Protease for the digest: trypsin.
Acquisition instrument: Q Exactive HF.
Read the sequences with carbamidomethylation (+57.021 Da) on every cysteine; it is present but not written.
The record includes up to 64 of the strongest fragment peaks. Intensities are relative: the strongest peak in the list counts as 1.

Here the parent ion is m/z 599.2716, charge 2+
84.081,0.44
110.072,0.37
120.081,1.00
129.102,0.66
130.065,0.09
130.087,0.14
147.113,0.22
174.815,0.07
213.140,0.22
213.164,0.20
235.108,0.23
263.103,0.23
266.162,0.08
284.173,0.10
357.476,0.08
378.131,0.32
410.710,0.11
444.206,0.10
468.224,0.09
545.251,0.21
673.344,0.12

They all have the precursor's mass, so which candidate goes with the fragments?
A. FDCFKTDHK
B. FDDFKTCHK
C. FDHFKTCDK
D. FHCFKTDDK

The answer is B, FDDFKTCHK. b and y ions matched to peaks: 4 for A, 9 for B, 3 for C and 1 for D.

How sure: 99%
Peak assignments: 120.08 -> F immonium | 129.10 -> y1-H2O | 84.08 -> K-NH3 immonium | 110.07 -> H immonium | 378.13 -> b3 | 263.10 -> b2 | 235.11 -> a2 | 147.11 -> y1 | 545.25 -> y4 | 130.09 -> y1-NH3 | 673.34 -> y5 | 410.71 -> y6++ | 444.21 -> y3 | 284.17 -> y2 | 468.22 -> y7++ | 266.16 -> y2-H2O